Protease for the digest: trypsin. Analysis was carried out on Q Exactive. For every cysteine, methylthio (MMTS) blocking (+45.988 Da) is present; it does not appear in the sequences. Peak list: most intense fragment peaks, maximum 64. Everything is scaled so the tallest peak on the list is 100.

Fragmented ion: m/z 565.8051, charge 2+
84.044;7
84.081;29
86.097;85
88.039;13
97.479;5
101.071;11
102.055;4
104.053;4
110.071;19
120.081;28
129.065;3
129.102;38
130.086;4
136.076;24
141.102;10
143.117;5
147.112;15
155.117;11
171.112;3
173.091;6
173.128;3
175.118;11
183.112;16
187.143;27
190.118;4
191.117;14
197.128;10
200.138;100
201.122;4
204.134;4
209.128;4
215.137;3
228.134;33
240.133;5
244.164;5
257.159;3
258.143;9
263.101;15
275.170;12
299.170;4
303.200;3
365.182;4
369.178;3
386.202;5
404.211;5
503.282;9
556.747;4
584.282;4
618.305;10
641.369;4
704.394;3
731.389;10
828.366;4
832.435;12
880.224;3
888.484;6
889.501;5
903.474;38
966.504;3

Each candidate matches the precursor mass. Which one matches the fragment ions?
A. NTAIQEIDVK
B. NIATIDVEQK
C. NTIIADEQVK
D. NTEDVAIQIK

The answer is B, NIATIDVEQK. Matched fragment ions of the b and y series: 2 for A, 10 for B, 3 for C and 1 for D.

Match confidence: very strong, 99%
Peaks accounted for:
a2: 200.14
Imm-L/I: 86.10
y8: 903.47
y1-H2O: 129.10
b2: 228.13
Imm-K-NH3: 84.08
internal TI-CO: 187.14
y1: 147.11
Imm-D: 88.04
y7: 832.44
y2: 275.17
Imm-Q: 101.07
y5: 618.31
y6: 731.39
internal TI-H2O: 197.13
y2-NH3: 258.14
y4: 503.28
Imm-E-H2O: 84.04
internal AT: 173.09
y3: 404.21
y3-H2O: 386.20
b3: 299.17
y1-NH3: 130.09
Imm-E: 102.06
y2-H2O: 257.16
internal TI: 215.14